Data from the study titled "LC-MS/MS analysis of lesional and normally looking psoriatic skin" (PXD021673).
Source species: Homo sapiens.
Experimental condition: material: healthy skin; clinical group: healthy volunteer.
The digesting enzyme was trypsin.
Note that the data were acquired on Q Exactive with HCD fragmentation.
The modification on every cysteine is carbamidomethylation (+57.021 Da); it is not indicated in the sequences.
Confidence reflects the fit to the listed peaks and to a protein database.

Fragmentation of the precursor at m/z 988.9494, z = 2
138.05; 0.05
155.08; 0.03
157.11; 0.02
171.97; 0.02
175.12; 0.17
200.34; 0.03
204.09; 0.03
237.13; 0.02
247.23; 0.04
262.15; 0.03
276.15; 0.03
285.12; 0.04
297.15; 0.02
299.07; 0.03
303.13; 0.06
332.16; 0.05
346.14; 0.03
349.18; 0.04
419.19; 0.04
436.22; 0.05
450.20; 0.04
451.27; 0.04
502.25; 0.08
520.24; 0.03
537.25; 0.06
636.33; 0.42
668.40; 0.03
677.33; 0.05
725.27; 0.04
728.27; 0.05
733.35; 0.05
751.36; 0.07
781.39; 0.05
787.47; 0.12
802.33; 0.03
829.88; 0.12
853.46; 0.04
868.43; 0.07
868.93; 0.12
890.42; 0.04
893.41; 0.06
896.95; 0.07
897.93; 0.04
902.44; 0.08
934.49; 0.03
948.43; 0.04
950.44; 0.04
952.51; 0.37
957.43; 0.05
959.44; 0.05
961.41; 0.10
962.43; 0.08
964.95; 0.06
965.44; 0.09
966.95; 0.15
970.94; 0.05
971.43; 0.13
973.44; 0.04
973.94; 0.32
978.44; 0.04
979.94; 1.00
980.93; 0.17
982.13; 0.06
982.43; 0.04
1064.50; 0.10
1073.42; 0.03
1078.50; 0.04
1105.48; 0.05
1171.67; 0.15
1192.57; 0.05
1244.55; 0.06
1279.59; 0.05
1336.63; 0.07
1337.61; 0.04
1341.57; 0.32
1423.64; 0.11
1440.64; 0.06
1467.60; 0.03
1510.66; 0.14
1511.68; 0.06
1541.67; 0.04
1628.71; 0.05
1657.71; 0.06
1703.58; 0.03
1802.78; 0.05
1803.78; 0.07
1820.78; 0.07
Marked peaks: 979.94 p-H2O²⁺; 636.33 y6; 1341.57 b13; 175.12 y1; 1510.66 y15-NH3; 1064.50 y10-NH3; 751.36 y7; 1803.78 b18 13C; 1440.64 b14; 303.13 b3; 893.41 y17-NH3²⁺; 1192.57 y11-NH3; 1279.59 y12-NH3; 1802.78 b18; 733.35 y7-H2O; 436.22 y4; 332.16 y3-NH3; 1628.71 b16; 285.12 b3-H2O; 349.18 y3; 890.42 y8-NH3; 1541.67 b15; 419.19 y4-NH3; 450.20 b4; 262.15 y2; 520.24 y5-NH3; 157.11 y1-H2O
Peptide call: SSQFSSGSQSSRDVTSSSR
Confidence: 0.99
Next best: none close
Chemical formula: C76H125N27O35
Precursor error: +0.6 ppm
Intensity explained: 43%
Bond coverage: 9 of 18
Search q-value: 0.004
From protein: Keratin, type I cytoskeletal 14 (KRT14, P02533)
Residues: 428-446
Observed mass: 1975.884 Da
Cleavage: one end was not made by the enzyme
Stretches of unproven order: S1-Q3, S5-R12